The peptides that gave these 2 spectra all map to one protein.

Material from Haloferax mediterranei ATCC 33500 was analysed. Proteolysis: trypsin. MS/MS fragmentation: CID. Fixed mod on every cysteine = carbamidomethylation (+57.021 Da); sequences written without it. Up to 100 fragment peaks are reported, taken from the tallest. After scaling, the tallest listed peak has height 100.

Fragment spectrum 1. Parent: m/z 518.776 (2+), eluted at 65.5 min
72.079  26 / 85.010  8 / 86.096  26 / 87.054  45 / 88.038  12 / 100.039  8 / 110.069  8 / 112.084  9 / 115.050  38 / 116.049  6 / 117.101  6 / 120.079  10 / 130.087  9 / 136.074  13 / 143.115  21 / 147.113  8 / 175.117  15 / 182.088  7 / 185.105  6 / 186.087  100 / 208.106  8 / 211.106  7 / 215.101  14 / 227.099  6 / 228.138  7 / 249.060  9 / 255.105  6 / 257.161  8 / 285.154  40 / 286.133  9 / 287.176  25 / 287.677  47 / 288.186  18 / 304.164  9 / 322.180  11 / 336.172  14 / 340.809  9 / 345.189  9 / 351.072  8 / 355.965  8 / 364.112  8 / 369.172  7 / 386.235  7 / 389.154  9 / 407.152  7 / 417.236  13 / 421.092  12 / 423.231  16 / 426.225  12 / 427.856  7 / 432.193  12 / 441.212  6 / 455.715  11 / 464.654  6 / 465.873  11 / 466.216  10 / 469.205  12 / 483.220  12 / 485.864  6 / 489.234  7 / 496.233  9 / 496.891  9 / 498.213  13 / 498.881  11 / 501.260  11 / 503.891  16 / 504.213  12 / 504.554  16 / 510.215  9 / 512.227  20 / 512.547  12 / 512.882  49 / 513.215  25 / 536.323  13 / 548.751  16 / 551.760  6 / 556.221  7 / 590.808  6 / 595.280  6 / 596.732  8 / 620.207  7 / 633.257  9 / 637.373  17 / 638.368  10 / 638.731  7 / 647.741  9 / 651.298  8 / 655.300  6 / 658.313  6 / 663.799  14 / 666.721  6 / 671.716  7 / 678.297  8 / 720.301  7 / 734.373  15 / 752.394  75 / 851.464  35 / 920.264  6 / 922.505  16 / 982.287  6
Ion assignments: 175.12 is y1; 423.23 is y3; 536.32 is y4; 637.37 is y5; 752.39 is y6; 851.46 is y7; 922.51 is y8; 115.05 is b1; 186.09 is b2; 285.15 is b3; 734.37 is y6-H2O; 417.24 is y7-H2O++; 483.22 is b5-H2O; 87.05 is a1; 257.16 is a3; 72.08 is immonium V; 86.10 is immonium L/I; 88.04 is immonium D; 120.08 is immonium F
Plausible peptides:
#1 [Carbamyl]-AAVDTLTFR - good

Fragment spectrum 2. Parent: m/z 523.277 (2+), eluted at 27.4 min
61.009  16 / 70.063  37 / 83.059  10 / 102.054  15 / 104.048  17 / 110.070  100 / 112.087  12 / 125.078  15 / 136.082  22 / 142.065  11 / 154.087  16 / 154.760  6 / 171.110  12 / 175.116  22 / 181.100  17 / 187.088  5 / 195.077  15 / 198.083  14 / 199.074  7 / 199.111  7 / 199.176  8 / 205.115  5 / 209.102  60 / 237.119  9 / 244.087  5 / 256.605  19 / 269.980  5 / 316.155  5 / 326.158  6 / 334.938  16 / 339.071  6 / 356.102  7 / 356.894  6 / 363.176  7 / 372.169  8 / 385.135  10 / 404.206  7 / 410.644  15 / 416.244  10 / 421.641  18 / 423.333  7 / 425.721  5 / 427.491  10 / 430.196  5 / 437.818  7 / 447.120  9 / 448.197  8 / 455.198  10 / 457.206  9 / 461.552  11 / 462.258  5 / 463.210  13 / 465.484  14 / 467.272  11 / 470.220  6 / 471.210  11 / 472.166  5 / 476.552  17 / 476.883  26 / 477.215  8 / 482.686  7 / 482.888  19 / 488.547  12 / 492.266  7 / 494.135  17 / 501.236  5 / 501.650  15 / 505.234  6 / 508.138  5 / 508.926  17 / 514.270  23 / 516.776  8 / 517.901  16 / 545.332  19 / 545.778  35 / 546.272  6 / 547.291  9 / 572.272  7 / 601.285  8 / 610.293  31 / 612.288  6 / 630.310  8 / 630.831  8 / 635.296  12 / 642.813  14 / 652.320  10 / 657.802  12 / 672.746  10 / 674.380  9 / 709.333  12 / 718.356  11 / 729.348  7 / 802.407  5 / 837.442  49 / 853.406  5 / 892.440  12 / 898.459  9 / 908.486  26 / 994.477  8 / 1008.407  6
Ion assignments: 175.12 is y1; 545.33 is y5; 674.38 is y6; 837.44 is y7; 908.49 is y8; 209.10 is b2; 372.17 is b3; 853.41 is b8-H2O; 514.27 is precursor-H2O++; 102.05 is immonium E; 110.07 is immonium H; 112.09 is immonium R-NH3
Plausible peptides:
#1 HAYEGVLTR - firm

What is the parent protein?
ABC-type dipeptide/oligopeptide/nickel transport system, substrate binding protein (dppA, I3R7C1).

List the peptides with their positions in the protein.
HAYEGVLTR (91-99), AAVDTLTFR (249-257).

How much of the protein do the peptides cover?
3% of the sequence (18 out of 541 residues).